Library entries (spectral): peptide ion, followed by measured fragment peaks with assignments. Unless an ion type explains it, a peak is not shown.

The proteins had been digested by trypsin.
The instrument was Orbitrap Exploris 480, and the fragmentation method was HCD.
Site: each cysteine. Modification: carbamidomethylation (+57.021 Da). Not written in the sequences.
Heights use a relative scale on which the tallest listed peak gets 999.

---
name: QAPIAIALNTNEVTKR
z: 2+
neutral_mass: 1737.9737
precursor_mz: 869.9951
ms2:
- [172.108, 209, "a2"]
- [175.119, 214, "y1"]
- [182.091, 109, "b2-H2O"]
- [183.148, 215, "int(PI-CO)"]
- [200.102, 264, "b2"]
- [211.142, 108, "int(PI)"]
- [280.126, 105, "b3-NH3"]
- [282.182, 348, "int(API)"]
- [297.154, 99, "b3"]
- [353.214, 73, "int(APIA)"]
- [393.212, 247, "b4-NH3"]
- [395.262, 130, "int(PIAI)"]
- [404.259, 75, "y3"]
- [410.236, 80, "b4"]
- [464.250, 354, "b5-NH3"]
- [466.298, 120, "int(PIAIA)"]
- [481.272, 272, "b5"]
- [577.331, 111, "b6-NH3"]
- [594.356, 191, "b6"]
- [665.389, 206, "b7"]
- [746.405, 72, "y6"]
- [761.929, 87, "y14-NH3^2"]
- [770.447, 636, "y14^2"]
- [805.961, 64, "y15^2"]
- [847.463, 174, "y7"]
- [861.001, 252, "precursor-H2O^2"]
- [861.492, 622, "precursor-NH3^2"]
- [961.501, 478, "y8"]
- [1074.588, 499, "y9"]
- [1145.626, 999, "y10"]
- [1258.708, 516, "y11"]
- [1329.739, 391, "y12"]
- [1442.822, 69, "y13"]
- [1539.886, 227, "y14"]
Confidence: almost certain